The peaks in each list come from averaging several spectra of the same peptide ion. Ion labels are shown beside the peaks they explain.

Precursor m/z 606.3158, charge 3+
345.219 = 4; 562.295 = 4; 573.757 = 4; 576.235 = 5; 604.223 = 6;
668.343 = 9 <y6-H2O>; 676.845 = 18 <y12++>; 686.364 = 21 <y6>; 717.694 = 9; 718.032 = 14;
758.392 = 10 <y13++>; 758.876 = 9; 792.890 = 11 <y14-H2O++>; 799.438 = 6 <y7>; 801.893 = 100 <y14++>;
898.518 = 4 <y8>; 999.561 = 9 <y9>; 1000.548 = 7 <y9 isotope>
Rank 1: TISYTN[+0.9840]HTVLPEALEK
Confidence: 90%
Modified residues: deamidation on N6; Molecular formula: C81H129N19O28; Cleavages seen: 7 of 15; Order taken from the database: T1-I2, T5-H7, P11-K16

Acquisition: The sample under study is from Zea mays. Ions fragmented via CID.